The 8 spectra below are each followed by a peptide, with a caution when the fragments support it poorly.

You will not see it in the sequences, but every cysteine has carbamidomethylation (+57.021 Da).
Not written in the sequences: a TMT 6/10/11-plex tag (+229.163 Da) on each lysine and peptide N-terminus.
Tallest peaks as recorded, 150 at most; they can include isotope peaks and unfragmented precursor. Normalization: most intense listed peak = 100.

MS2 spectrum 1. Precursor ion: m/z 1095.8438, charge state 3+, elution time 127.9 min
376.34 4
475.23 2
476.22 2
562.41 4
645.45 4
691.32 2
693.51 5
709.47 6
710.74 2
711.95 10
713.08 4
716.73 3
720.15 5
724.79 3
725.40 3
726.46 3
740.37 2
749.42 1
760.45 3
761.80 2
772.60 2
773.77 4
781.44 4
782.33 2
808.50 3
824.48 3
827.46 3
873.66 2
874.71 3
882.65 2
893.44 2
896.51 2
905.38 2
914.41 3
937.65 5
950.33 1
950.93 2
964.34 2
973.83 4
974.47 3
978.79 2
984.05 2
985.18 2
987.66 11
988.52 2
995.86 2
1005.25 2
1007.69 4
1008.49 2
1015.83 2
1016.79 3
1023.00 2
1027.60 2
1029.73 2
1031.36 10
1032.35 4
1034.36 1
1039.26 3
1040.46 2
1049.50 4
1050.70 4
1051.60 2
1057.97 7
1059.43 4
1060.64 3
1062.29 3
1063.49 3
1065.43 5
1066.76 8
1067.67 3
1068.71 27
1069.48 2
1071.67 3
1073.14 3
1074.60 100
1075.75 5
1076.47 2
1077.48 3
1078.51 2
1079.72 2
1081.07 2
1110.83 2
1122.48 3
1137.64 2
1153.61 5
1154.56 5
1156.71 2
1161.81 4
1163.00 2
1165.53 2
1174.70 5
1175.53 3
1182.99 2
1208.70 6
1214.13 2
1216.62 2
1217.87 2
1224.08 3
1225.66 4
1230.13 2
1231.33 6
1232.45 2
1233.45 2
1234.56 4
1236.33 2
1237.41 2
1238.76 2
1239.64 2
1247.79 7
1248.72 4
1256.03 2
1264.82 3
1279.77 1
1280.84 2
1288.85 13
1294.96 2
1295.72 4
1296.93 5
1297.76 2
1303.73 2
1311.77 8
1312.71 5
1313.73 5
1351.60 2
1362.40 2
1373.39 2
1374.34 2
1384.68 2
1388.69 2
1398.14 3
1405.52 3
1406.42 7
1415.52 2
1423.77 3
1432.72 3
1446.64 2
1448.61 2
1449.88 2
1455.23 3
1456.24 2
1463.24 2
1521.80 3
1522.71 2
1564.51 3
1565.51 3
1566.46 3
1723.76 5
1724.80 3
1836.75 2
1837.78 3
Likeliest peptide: MDSYTSYCNAVSDLHSASEIDM(ox)SVK at M+1 (prob. 65%); else MDSYTSYCN(deam)AVSDLHSASEIDM(ox)SVK (prob. 30%)
Neutral mass: 3284.510 Da (M+1 peak)
Peak labels, taking the likeliest candidate: 1288.85 -> b21++; 987.66 -> b15++; 1031.36 -> b16++; 711.95 -> b10++; 1066.76 -> b17++ or y7; 1311.77 -> y10; 709.47 -> y4; 1153.61 -> y8; 1174.70 -> b19++; 1723.76 -> b13; 1154.56 -> y8 iso1; 937.65 -> y6; 1312.71 -> y10 iso1; 376.34 -> y1; 781.44 -> y12++; 562.41 -> y3; 914.41 -> b6; 1521.80 -> b11; 1077.48 -> b7; 1724.80 -> b13 iso1; 827.46 -> b5; 1455.23 -> b24++; 824.48 -> y5; 1351.60 -> b9; 1522.71 -> b11 iso1; 476.22 -> b2; 896.51 -> b6-H2O; 1078.51 -> b7 iso1

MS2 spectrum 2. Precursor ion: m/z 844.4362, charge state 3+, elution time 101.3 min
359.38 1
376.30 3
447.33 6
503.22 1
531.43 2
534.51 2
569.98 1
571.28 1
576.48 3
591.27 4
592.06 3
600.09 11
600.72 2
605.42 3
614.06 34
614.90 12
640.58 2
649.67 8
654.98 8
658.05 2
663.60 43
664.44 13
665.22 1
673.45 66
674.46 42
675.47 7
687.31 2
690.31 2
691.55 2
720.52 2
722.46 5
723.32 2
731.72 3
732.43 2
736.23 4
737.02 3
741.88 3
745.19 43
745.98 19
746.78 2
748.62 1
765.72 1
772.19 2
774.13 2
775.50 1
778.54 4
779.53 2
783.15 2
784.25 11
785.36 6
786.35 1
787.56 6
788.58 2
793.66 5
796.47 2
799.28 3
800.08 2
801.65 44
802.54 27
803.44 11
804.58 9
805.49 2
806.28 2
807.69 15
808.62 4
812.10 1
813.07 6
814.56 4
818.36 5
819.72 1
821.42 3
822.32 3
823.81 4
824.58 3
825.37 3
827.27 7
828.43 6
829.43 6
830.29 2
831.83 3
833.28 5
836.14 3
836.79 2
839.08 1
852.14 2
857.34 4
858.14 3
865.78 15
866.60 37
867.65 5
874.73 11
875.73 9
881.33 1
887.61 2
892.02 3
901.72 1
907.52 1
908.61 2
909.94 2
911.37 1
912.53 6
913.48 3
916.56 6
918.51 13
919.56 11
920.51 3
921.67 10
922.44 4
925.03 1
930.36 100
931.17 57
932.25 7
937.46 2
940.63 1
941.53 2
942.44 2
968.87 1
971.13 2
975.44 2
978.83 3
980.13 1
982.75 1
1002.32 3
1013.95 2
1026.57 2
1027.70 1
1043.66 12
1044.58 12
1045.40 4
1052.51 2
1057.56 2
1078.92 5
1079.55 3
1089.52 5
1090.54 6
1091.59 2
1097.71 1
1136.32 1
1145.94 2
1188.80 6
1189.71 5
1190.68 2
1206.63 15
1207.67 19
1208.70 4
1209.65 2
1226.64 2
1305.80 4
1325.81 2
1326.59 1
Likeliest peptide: SNVCIN(deam)GNHVYLEQPEAK (prob. 95%)
Modifications: deamidation on N6 | Mass error: -0.9 ppm | Explained intensity: 40% | Cleavages seen: 12 of 17 | Neutral mass: 2530.287 Da
Peak labels: 930.36 -> b14++ or y6; 673.45 -> y4; 801.65 -> b12++; 745.19 -> b11++; 663.60 -> b10++; 614.06 -> b9++; 865.78 -> b13++; 1206.63 -> y8; 807.69 -> y12++; 918.51 -> b6; 1043.66 -> y7; 921.67 -> y14++; 447.33 -> y2; 1089.52 -> b8; 1305.80 -> y9; 376.30 -> y1; 576.48 -> y3; 690.31 -> b4; 1325.81 -> b10

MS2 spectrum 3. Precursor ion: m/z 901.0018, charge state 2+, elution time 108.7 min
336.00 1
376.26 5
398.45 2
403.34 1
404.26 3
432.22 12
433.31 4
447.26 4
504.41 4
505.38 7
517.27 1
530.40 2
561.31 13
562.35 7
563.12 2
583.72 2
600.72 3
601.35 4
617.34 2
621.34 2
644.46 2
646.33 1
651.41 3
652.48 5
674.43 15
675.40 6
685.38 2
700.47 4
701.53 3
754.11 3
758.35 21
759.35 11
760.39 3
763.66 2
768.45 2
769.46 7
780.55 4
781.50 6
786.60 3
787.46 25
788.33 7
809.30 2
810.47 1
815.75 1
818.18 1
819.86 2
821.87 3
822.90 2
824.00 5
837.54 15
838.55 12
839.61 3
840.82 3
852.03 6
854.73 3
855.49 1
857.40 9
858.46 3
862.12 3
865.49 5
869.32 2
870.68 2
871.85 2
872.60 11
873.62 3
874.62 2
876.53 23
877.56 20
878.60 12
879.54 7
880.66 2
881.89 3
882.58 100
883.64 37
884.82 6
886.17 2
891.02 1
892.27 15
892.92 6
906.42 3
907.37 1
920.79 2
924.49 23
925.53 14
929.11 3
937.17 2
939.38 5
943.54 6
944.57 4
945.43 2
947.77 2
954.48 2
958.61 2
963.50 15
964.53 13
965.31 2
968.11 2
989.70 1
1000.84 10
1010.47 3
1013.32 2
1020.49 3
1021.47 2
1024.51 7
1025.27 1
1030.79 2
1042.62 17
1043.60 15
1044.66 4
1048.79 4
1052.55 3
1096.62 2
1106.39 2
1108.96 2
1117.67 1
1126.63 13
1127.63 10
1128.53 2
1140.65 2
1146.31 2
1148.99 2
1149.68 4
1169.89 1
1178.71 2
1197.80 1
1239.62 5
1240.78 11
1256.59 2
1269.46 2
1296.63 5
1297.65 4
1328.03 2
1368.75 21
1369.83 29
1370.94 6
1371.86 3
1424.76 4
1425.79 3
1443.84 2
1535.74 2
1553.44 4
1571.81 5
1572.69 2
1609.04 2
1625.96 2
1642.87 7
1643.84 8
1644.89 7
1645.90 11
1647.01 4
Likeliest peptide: TTELYSPQFGAK at M+1 (prob. 99%)
Modifications: only the fixed ones | Explained intensity: 26% | Cleavages seen: 9 of 11 | Neutral mass: 1799.989 Da (M+1 peak)
Peak labels: 924.49 -> b6; 876.53 -> y6; 1368.75 -> y10; 963.50 -> y7; 674.43 -> b4; 837.54 -> b5; 892.27 -> prec-NH3++; 925.53 -> b6 iso1; 561.31 -> b3; 1126.63 -> y8; 432.22 -> b2; 1127.63 -> y8 iso1; 675.40 -> b4 iso1; 1239.62 -> y9; 376.26 -> y1; 1296.63 -> b9; 433.31 -> b2 iso1; 1297.65 -> b9 iso1; 1424.76 -> b11; 1149.68 -> b8; 447.26 -> y2; 504.41 -> y3; 404.26 -> a2; 651.41 -> y4; 906.42 -> b6-H2O; 1425.79 -> b11 iso1; 907.37 -> b6-H2O iso1

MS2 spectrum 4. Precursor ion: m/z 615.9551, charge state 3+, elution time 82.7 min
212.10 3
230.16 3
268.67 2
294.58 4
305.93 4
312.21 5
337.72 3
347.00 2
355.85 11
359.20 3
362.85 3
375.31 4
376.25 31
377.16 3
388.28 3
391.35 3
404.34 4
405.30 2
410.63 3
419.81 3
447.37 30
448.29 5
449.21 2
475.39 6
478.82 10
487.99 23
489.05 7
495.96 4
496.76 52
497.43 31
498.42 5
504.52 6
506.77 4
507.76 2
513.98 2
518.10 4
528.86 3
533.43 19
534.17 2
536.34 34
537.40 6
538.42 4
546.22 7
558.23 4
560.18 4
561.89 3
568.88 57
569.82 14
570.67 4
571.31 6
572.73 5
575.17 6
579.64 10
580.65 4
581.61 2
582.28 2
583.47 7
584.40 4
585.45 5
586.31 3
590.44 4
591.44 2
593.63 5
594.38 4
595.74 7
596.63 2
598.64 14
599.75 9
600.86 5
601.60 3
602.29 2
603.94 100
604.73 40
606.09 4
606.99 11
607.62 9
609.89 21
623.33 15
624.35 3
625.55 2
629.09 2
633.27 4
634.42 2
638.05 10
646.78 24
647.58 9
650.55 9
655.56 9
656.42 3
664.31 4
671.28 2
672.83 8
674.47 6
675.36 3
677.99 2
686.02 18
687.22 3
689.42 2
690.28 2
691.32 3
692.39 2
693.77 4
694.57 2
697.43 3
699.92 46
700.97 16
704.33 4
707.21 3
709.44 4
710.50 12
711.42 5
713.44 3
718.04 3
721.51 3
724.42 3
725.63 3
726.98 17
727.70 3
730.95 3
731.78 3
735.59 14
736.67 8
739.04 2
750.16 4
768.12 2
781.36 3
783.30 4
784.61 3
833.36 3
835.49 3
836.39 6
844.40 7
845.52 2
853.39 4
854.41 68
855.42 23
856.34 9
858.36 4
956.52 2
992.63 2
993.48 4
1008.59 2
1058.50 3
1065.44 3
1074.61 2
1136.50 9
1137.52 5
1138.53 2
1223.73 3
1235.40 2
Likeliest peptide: DCN(deam)SFPGGASSCK (prob. 95%)
Modifications: deamidation on N3 | Mass error: -0.2 ppm | Explained intensity: 34% | Cleavages seen: 6 of 12 | Neutral mass: 1844.843 Da
Peak labels: 854.41 -> b5; 568.88 -> b9++; 496.76 -> y8++; 536.34 -> y2; 376.25 -> y1; 646.78 -> b11-H2O++; 487.99 -> y8-H2O++; 855.42 -> b5 iso1; 533.43 -> b8++; 726.98 -> b12-H2O++; 623.33 -> y3; 710.50 -> y4; 355.85 -> y4++; 1136.50 -> b9; 537.40 -> y2 iso1; 711.42 -> y4 iso1; 1137.52 -> b9 iso1; 781.36 -> y5; 624.35 -> y3 iso1; 1065.44 -> b8; 377.16 -> y1 iso1

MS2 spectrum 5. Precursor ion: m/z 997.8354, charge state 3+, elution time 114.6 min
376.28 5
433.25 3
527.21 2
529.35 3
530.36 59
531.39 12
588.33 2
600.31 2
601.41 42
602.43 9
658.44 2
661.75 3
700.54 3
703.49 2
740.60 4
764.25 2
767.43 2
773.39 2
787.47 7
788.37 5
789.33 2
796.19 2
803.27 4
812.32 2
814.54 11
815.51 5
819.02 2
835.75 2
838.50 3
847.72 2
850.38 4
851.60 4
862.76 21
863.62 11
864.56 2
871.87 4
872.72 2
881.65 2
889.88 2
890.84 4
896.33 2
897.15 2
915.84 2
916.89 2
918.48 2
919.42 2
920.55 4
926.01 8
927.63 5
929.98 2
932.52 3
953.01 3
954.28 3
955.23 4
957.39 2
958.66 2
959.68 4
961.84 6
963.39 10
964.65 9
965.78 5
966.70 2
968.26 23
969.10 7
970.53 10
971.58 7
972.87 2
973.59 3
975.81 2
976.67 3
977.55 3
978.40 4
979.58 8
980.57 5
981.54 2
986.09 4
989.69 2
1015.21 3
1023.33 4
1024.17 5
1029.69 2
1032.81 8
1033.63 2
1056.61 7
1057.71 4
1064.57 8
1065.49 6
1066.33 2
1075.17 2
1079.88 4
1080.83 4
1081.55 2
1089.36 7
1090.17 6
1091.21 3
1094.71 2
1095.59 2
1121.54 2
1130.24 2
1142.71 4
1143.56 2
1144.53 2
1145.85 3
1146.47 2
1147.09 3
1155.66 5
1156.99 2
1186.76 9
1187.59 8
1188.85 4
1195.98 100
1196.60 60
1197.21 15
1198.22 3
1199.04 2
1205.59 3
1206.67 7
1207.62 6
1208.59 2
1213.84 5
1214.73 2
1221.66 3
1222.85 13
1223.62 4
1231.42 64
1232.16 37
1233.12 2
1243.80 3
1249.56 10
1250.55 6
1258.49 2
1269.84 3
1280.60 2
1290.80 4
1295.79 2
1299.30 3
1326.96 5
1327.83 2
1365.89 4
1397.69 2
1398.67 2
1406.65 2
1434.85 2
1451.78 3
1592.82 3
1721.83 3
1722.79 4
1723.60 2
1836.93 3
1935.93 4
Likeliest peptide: EEM(ox)SQLTGQN(deam)SGDVNVEINVAPGK (prob. 75%); else EEM(ox)SQLTGQ(deam)NSGDVNVEINVAPGK (prob. 15%)
Neutral mass: 2990.484 Da
Peak labels, taking the likeliest candidate: 1195.98 -> b20++; 1231.42 -> b21++; 530.36 -> y3; 601.41 -> y4; 968.26 -> b16++; 1222.85 -> b21-H2O++; 531.39 -> y3 iso1; 814.54 -> y6; 1249.56 -> b9; 963.39 -> b6; 964.65 -> y17++; 602.43 -> y4 iso1; 1064.57 -> b7; 1056.61 -> y8; 1250.55 -> b9 iso1; 1065.49 -> b7 iso1; 376.28 -> y1; 815.51 -> y6 iso1; 1155.66 -> y9; 927.63 -> y7; 850.38 -> b5; 1722.79 -> b14; 1935.93 -> b16; 1057.71 -> y8 iso1; 700.54 -> y5; 1451.78 -> b11; 1836.93 -> b15; 1269.84 -> y10; 433.25 -> y2; 1723.60 -> b14 iso1; 1121.54 -> b8

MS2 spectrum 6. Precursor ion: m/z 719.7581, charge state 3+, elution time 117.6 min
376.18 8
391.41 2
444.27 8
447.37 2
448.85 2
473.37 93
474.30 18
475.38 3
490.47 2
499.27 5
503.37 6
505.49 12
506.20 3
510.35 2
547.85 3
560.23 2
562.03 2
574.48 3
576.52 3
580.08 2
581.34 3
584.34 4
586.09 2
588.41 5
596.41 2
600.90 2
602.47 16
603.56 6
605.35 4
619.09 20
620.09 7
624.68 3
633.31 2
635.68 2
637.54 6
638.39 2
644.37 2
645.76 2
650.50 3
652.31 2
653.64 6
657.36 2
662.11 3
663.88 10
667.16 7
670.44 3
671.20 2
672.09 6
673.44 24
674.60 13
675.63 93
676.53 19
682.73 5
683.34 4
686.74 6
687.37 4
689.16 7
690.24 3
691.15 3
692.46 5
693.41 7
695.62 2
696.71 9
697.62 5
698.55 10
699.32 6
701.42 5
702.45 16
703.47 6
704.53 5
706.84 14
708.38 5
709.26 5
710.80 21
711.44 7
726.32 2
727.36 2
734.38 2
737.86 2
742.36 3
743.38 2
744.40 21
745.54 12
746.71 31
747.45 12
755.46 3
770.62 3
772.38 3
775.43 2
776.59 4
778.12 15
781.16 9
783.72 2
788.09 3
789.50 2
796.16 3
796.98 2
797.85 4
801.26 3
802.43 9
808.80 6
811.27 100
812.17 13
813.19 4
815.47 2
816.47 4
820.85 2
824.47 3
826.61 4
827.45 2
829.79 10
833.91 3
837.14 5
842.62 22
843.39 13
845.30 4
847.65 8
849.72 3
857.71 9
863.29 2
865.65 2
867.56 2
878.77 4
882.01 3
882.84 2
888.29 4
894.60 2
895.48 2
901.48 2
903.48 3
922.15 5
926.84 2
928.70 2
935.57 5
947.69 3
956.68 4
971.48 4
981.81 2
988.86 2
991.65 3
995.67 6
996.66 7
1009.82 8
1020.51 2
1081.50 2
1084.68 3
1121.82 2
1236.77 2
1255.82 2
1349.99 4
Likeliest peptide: SGVEYRLLQAAYLSK at M+1 (prob. 90%)
Modifications: only the fixed ones | Explained intensity: 19% | Cleavages seen: 5 of 14 | Neutral mass: 2156.252 Da (M+1 peak)
Peak labels: 473.37 -> b3; 842.62 -> y12++; 474.30 -> b3 iso1; 602.47 -> b4; 778.12 -> y11++; 505.49 -> y7++; 747.45 -> b5-H2O; 696.71 -> y10++; 376.18 -> y1; 603.56 -> b4 iso1

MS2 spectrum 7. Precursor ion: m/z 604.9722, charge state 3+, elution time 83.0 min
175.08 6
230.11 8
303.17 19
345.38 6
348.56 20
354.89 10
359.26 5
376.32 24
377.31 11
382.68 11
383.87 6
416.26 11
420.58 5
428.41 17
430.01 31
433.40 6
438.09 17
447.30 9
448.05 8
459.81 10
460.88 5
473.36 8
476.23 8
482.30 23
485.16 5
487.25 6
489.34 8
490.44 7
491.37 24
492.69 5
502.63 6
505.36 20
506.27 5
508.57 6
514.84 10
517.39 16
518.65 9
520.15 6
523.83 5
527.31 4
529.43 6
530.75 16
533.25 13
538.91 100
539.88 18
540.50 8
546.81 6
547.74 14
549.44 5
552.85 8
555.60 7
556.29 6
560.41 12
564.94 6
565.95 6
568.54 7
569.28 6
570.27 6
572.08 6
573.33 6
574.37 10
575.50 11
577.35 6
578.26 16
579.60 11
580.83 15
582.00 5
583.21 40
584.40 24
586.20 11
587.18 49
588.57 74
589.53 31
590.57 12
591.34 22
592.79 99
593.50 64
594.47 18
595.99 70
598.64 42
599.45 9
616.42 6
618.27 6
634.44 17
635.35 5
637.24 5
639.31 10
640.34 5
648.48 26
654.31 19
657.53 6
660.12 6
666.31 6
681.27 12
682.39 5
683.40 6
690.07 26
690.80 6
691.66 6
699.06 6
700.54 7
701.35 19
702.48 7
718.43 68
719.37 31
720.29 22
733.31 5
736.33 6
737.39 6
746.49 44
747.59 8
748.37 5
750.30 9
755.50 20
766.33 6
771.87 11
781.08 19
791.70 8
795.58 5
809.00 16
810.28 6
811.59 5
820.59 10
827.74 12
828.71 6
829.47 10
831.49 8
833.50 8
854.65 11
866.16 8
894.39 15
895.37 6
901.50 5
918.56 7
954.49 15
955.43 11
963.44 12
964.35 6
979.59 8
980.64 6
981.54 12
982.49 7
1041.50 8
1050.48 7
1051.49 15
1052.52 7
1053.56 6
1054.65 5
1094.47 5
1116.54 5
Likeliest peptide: YEDEQSLNSTLQR at M+1 (prob. 99%)
Modifications: only the fixed ones | Explained intensity: 31% | Cleavages seen: 8 of 12 | Neutral mass: 1811.895 Da (M+1 peak)
Peak labels: 538.91 -> b7-H2O++; 588.57 -> y10++; 595.99 -> b8-H2O++; 718.43 -> y6; 746.49 -> b11-H2O++; 598.64 -> prec-H2O+++; 719.37 -> y6 iso1; 648.48 -> b9++; 491.37 -> b6++; 755.50 -> b11++; 303.17 -> y2; 517.39 -> y4; 894.39 -> b5; 547.74 -> b7++; 981.54 -> b6; 416.26 -> y3 or y7++; 459.81 -> y8++; 831.49 -> y7; 982.49 -> b6 iso1; 918.56 -> y8; 766.33 -> b4; 175.08 -> y1; 895.37 -> b5 iso1; 1094.47 -> b7

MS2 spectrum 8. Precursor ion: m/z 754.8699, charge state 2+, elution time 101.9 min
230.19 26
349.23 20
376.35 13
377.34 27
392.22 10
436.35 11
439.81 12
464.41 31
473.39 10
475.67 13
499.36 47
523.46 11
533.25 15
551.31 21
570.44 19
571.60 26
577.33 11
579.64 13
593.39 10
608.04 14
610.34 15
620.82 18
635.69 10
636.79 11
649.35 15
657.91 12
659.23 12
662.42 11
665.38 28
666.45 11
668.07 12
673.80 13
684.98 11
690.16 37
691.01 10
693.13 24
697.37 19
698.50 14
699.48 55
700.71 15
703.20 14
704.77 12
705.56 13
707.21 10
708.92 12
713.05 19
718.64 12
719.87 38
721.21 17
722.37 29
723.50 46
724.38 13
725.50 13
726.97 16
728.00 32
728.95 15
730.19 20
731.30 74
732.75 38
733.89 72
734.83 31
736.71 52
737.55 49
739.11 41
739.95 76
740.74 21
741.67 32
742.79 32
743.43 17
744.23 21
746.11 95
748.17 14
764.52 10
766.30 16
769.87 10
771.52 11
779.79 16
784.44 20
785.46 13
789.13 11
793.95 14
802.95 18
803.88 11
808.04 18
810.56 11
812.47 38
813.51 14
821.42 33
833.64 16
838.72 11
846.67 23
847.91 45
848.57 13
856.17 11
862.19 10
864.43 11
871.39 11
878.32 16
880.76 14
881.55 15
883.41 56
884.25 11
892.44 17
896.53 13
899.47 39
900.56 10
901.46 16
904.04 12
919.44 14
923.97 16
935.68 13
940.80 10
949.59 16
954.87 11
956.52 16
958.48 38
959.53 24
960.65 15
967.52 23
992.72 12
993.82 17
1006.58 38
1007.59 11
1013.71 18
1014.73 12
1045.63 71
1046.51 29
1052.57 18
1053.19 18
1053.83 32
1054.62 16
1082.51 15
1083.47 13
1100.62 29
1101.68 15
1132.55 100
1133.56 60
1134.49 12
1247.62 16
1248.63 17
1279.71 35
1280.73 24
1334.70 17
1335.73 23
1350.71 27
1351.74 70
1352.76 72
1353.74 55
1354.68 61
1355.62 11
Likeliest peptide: FSSGGFSGGSFSR (prob. 99%)
Modifications: only the fixed ones | Mass error: -0.4 ppm | Explained intensity: 25% | Cleavages seen: 11 of 12 | Neutral mass: 1507.725 Da
Peak labels: 1132.55 -> y12; 746.11 -> prec-H2O++; 1045.63 -> y11; 1133.56 -> y12 iso1; 899.47 -> b7; 958.48 -> y10; 812.47 -> b6; 464.41 -> b2; 1100.62 -> b10; 1046.51 -> y11 iso1; 665.38 -> b5; 377.34 -> b1; 959.53 -> y10 iso1; 551.31 -> b3; 349.23 -> a1 or y7++; 697.37 -> y7; 1334.70 -> b12; 1247.62 -> b11; 901.46 -> y9; 956.52 -> b8; 1082.51 -> b10-H2O; 533.25 -> b3-H2O; 610.34 -> y6; 1101.68 -> b10 iso1; 813.51 -> b6 iso1; 1083.47 -> b10-H2O iso1; 523.46 -> y11++ or a3; 436.35 -> a2; 666.45 -> b5 iso1; 900.56 -> b7 iso1; 392.22 -> y3-NH3

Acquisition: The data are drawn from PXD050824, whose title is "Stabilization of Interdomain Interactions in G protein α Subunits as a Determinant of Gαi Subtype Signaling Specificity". Sampled organism(s): Homo sapiens. Peptides were generated by digestion with trypsin. Acquired on Orbitrap Fusion with CID. MS2 resolution: low (0.5 m/z tolerance).